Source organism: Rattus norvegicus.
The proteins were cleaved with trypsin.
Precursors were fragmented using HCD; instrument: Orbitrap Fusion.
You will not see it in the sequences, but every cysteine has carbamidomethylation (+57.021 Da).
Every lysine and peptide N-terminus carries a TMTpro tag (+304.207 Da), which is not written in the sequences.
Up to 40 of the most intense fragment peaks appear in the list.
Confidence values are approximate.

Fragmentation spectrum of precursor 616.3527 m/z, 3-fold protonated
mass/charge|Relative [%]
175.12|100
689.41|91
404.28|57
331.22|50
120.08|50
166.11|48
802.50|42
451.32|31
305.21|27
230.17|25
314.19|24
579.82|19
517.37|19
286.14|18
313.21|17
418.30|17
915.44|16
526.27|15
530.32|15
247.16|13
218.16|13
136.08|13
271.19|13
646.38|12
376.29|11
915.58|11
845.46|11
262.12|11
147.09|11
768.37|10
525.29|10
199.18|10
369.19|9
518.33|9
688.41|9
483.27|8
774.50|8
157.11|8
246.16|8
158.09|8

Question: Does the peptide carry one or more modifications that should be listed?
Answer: No, nothing to report.

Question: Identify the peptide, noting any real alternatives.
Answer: VLGDLIFNQPDRR, firm, 99%

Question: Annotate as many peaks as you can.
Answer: 120.08 Imm-F, 157.11 y1-H2O+, 158.09 y1-NH3+, 166.11 y2++, 175.12 y1+, 262.12 int FN, 286.14 int LGD, 305.21 cleaved tag, 313.21 y2-H2O+, 314.19 y2-NH3+, 331.22 y2+, 369.19 int PDR, 376.29 a1+, 404.28 b1+, 517.37 b2+, 525.29 y4-H2O+, 526.27 y4-NH3+, 579.82 y9++, 689.41 b4+, 768.37 y6-NH3+, 774.50 a5+, 802.50 b5+, 915.44 y7-NH3+, 915.58 b6+

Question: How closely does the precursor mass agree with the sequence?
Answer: m/z calculated: 616.3535. Resulting error: -1.2 ppm.

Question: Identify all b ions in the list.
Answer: b1, b2, b4, b5 and b6.

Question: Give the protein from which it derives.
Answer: Dephospho-CoA kinase domain-containing protein (Dcakd, Q6AY55), residues 68 to 80.

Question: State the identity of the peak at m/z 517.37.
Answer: m/z 517.37 is due to b2+, that is, the first 2 residues (VL), charge 1+.